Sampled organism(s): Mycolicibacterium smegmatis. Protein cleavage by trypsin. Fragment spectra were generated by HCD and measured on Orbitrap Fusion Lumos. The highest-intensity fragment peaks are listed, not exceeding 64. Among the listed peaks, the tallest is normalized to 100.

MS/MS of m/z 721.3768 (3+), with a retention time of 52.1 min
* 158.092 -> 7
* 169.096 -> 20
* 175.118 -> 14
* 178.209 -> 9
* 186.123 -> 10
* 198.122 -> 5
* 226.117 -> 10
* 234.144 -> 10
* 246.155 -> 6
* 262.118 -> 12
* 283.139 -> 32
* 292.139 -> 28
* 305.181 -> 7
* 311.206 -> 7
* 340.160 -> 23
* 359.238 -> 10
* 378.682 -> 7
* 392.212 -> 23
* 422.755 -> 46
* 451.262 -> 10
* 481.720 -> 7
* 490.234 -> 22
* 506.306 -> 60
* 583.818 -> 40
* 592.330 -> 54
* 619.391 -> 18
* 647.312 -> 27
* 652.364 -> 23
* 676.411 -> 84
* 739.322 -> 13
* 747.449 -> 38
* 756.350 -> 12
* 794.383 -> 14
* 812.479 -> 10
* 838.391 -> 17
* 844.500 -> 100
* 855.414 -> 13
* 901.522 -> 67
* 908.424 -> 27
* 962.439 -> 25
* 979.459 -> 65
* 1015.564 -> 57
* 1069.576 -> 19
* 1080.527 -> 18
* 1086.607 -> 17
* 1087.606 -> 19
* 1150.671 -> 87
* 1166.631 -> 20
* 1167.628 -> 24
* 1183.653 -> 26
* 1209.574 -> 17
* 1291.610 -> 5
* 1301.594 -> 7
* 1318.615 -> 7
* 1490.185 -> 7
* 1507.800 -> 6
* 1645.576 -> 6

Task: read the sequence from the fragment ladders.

Precursor neutral mass is 2161.109 Da (m/z 721.3768, charge state 3+).

From a start of water plus a proton (19.018), the y ions read from the C-terminal end:
y1 175.118: +156.100 = R
y2 246.155: +71.037 = A
y3 359.238: +113.083 = L/I
y4 506.306: +147.068 = F
y5 619.391: +113.085 = L/I
y6 676.411: +57.020 = G
y7 747.449: +71.038 = A
y8 844.500: +97.051 = P
y9 901.522: +57.022 = G
y10 1015.564: +114.042 = N
y11 1086.607: +71.043 = A
y12 1183.653: +97.046 = P
From the last y ion up to MH+: 978.46 = a stretch of undetermined residues

b ions read from the N-terminal end; the starting point is a proton (1.007):
b? 647.312: +646.305 = a stretch of undetermined residues
b? 794.383: +147.071 = F
b? 908.424: +114.041 = N
b? 979.459: +71.035 = A
b? 1318.615: +339.156 = a stretch of undetermined residues

These singly charged ions give only part of the sequence: [gap 646.305]FNAPANGPAGLFLAR. Each L may be isoleucine.

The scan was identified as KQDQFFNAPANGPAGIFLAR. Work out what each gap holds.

646.305 = KQDQF (calculated 646.307)
Its calculated mass is 2161.107 Da, and the precursor gives 2161.109.

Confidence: almost certain
Identified fragments:
y1-NH3: 158.092
internal AP: 169.096
y1: 175.118
internal GPA: 226.117
y2: 246.155
internal FN: 262.118
internal NAP: 283.139
internal PANG: 340.160
y3: 359.238
y8++: 422.755
y9++: 451.262
b8-NH3++: 481.720
b8++: 490.234
y4: 506.306
y12-NH3++: 583.818
y12++: 592.330
y5: 619.391
b5: 647.312
y6: 676.411
y7: 747.449
b6: 794.383
y8: 844.500
y9: 901.522
b7: 908.424
b8-NH3: 962.439
b8: 979.459
y10: 1015.564
y11-NH3: 1069.576
y11: 1086.607
y11 M+1: 1087.606
y12-NH3: 1166.631
y12-NH3 M+1: 1167.628
y12: 1183.653
b12-NH3: 1301.594
b12: 1318.615
Likely interfering peptide: LGEDNINVVEGNEQFISASK, charge 3, m/z 721.69; its peaks: y2 234.144, y3 305.181, y4 392.212, y6 652.364, b7 756.350, b8 855.414, y10 1080.527, y11 1209.574